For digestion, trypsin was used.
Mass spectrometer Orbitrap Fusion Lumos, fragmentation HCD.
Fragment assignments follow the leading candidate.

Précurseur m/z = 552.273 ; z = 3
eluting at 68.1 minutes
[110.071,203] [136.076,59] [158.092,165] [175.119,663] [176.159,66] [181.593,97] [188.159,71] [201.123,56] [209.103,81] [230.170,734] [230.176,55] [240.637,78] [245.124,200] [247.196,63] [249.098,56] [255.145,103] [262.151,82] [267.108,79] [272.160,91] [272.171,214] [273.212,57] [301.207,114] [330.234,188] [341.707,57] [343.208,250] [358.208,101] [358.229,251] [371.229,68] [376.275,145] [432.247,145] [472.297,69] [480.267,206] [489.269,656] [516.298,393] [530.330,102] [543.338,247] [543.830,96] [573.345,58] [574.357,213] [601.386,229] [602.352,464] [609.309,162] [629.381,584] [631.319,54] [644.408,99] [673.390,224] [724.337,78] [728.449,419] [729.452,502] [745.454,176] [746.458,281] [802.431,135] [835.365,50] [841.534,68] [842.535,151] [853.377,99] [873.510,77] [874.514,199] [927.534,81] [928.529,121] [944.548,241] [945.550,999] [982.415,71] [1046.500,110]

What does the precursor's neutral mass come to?
1653.797 Da, the result of (m/z minus 1.00728) times 3.

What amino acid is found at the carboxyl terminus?
Arginine (R).

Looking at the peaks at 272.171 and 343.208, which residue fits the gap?
The gap equals 71.037 and corresponds to alanine (A), which has a residue mass of 71.037.

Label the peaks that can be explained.
- intact tag, 230.17
- y1, 175.12
- b3, 489.27
- b4, 602.35
- y3, 343.21
- b5, 673.39
- y2, 272.17
- a4, 574.36
- y4, 480.27
- imm(H), 110.07
- y1-NH3, 158.09
- y5, 609.31
- b2, 432.25
- b6, 802.43
- b1, 301.21
- b8, 1046.50
- y2-NH3, 255.15
- y7, 853.38
- y4 2+, 240.64
- y6, 724.34
- y8, 982.42
- a1, 273.21
- y7-H2O, 835.37

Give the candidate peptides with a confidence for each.
(tmt)-AMGLAEEDEHAPR (99%)

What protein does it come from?
Regulatory factor X5 (RFX5, A0A8D0XPL0), residues 297 to 309 (shared; other genes: 1).

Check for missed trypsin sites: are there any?
None were missed.

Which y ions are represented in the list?
y1, y2, y3, y4, y5, y6, y7 and y8.